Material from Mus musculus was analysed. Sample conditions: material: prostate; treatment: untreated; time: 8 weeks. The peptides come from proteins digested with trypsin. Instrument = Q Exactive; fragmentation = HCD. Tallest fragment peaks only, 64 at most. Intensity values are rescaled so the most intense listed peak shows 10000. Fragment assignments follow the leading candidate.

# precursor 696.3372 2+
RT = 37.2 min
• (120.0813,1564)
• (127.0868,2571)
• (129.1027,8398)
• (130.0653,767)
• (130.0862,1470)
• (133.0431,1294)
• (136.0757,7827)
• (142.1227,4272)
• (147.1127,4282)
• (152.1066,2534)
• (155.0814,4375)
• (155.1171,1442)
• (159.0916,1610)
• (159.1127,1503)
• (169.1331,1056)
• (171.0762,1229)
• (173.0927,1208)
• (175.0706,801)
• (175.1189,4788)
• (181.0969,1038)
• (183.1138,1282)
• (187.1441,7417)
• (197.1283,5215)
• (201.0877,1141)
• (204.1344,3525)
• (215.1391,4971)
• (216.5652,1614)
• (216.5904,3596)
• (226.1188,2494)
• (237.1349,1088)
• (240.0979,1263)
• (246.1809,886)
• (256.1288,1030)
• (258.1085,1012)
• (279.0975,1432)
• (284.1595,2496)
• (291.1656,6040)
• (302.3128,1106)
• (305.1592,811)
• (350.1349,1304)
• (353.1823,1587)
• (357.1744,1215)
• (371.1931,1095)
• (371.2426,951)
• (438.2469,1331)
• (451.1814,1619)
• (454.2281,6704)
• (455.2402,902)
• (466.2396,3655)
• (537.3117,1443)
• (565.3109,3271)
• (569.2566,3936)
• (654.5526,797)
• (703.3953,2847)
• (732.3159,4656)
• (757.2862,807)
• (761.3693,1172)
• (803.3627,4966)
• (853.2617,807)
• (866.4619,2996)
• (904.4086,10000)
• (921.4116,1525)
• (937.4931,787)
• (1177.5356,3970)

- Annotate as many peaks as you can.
  y1	147.11
y2	204.13
y3	291.17
y4	454.23
y5	569.26
y6	732.32
y7	803.36
y8	904.41
y11	1177.54
b2	215.14
y1-H2O	129.10
y1-NH3	130.09
b2-H2O	197.13
b3-H2O	284.16
b4-H2O	371.19
a2	187.14
int TA-H2O	155.08
int TA	173.09
int SS	175.07
int YD	279.10
int AYD	350.13
int TAYD	451.18
imm. Y	136.08

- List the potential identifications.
  LTSSVTAYDYSGK - 0.99

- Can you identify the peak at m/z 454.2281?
  It is y4 at m/z 454.2281: the last 4 residues (YSGK), charge 1+.

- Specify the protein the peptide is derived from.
  Cytochrome c oxidase subunit 7A2-like, mitochondrial (Cox7a2l, Q61387), residues 44 to 56.